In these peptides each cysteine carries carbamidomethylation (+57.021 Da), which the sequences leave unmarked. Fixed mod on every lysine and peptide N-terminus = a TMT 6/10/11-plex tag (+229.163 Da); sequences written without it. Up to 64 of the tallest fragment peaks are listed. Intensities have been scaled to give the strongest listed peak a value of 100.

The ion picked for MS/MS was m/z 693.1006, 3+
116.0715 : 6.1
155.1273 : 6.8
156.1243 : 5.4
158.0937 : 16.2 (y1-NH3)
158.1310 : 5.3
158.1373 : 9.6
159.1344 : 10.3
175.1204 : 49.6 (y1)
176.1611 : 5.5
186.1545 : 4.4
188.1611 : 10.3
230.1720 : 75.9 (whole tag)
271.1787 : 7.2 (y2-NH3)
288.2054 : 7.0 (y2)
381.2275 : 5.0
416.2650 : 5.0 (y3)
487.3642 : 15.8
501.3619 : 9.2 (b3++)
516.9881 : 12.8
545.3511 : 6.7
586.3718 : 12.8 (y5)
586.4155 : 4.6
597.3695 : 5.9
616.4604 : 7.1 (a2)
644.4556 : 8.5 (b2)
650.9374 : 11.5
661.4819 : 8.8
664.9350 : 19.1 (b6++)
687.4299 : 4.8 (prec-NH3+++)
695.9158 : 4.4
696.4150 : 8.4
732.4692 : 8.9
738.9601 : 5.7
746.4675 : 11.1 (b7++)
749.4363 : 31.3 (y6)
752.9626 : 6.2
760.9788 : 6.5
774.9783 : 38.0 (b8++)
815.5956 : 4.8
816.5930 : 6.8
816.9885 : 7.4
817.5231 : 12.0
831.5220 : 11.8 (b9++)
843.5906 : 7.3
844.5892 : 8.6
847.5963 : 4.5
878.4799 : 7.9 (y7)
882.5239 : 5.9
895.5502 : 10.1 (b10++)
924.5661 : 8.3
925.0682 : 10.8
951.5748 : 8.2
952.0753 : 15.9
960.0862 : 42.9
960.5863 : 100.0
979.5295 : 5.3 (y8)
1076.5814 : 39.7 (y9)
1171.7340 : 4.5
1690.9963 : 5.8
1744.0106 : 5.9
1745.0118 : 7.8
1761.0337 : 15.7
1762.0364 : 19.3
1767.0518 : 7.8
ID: GKKPTEYGIQLR
Reliability: firm, 99%
Elemental formula: C86[13C]12H164N21[15N]3O24
Mass error: +6.5 ppm
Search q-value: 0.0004
Taxon: Desulfitobacterium hafniense
Order not fixed by the main ion series: G1-K2

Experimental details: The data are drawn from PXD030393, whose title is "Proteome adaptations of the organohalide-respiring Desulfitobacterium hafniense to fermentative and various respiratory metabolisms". Taxon: Desulfitobacterium hafniense DCB-2. The sample: strain: DCB-2; material: cells; extract: OFF-Gel peptide fraction; fraction: 12. Protein digestion was performed with trypsin. Spectra were recorded on Orbitrap Fusion Lumos using HCD fragmentation.